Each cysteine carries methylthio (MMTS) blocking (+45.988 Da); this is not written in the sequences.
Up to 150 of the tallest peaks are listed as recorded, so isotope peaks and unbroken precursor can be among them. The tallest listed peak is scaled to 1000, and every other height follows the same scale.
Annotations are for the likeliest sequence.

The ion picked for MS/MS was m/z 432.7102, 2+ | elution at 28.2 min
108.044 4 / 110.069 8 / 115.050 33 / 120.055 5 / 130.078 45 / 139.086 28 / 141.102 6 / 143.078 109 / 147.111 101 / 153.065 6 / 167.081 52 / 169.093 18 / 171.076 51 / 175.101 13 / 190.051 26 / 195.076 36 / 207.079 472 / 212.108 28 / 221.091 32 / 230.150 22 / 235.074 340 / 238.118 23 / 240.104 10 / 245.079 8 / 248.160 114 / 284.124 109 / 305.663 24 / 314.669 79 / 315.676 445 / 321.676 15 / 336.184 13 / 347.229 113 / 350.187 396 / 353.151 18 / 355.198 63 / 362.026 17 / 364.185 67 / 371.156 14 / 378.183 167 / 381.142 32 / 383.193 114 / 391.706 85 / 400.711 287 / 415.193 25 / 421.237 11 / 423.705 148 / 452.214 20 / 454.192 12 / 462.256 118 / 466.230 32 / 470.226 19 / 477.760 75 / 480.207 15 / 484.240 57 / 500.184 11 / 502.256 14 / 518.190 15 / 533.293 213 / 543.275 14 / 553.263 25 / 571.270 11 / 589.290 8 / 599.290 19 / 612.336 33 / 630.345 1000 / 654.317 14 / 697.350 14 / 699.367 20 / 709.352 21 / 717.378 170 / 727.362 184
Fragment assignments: [(147.111, "y1 +K"), (248.160, "y2 +T"), (347.229, "y3 +V"), (462.256, "y4 +D"), (533.293, "y5 +A"), (630.345, "y6 +P"), (315.676, "y6^2+"), (717.378, "y7 +S"), (235.074, "b2 +M(+15.99)S"), (518.190, "b5 +PAD"), (230.150, "y2-18"), (612.336, "y6-18"), (699.367, "y7-18"), (350.187, "y7-18^2+"), (171.076, "b2-64"), (454.192, "b5-64"), (500.184, "b5-18"), (553.263, "b6-64"), (207.079, "a2"), (400.711, "parent-64^2+"), (423.705, "parent-18^2+"), (284.124, "int(PAD)"), (371.156, "int(SPAD)"), (383.193, "int(PADV)"), (484.240, "int(PADVT)")]
Candidates, best first:
* M(+15.99)SPADVTK - 99%
Modifications: oxidation on M1 | Formula: C35H61N9O14S | Mass error: -0.0 ppm | Backbone bonds with an ion: 7 of 7 | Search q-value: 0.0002 | Species: Heligmosomoides polygyrus | Neutral mass: 863.406 Da

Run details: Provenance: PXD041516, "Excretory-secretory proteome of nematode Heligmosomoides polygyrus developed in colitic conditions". The biological material was derived from Heligmosomoides polygyrus bakeri. Sample details: material: excretory-secretory products; time: L4 stage (6 days post infection). Protease for the digest: trypsin. Instrument of acquisition: LTQ Orbitrap Elite.